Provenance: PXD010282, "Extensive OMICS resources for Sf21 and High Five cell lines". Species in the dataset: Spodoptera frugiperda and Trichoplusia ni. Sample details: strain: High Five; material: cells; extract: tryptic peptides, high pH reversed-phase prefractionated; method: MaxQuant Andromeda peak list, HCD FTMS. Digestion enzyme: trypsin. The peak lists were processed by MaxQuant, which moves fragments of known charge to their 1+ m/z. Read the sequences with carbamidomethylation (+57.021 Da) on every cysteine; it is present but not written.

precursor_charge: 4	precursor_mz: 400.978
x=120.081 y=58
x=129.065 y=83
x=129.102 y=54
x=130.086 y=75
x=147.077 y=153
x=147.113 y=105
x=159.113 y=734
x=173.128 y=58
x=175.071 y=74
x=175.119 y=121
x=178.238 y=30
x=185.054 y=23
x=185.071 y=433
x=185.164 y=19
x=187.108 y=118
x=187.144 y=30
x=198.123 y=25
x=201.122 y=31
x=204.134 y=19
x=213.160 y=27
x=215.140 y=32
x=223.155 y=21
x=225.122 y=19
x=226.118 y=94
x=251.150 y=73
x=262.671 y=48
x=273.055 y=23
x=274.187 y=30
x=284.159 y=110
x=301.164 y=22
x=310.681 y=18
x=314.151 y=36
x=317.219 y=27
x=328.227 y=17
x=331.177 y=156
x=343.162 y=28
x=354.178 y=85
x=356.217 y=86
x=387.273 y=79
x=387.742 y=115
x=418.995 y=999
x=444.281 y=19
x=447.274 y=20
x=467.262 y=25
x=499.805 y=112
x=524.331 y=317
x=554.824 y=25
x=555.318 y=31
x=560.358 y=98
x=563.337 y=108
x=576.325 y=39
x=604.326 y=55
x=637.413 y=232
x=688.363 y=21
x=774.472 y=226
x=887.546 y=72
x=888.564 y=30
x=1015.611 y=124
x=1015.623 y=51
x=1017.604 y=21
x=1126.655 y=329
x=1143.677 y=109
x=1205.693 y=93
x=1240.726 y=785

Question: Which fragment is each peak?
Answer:
- y1, 175.119
- y2, 274.187
- y3, 387.273
- y4, 524.331
- y4^2+, 262.671
- y5, 637.413
- y6, 774.472
- y6^2+, 387.742
- y7, 887.546
- y7^2+, 444.281
- y8, 1015.611
- y9, 1143.677
- y10, 1240.726
- b2, 187.108
- y8-NH3^2+, 499.805
- y9-NH3, 1126.655
- b4-H2O, 343.162
- a2, 159.113
- internal-SS-CO, 147.077
- internal-SS, 175.071
- internal-LV-CO, 185.164
- internal-PQ-CO, 198.123
- internal-LV, 213.160
- internal-LH-CO, 223.155
- internal-PQ, 226.118
- internal-LH, 251.150
- internal-PQQ, 354.178
- internal-PQQL, 467.262

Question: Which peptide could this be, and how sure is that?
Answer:
1. SVSSPQQLHLHLVR: secure, 99%

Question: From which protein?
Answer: long-chain-fatty-acid--CoA ligase (LOC113493061, A0A7E5VEC6, Trichoplusia ni), residues 75 to 88.

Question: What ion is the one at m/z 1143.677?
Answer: m/z 1143.677 is identified as y9, representing the last 9 residues (QQLHLHLVR), charge 1+.

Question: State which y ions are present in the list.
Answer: y1, y2, y3, y4, y5, y6, y7, y8, y9 and y10.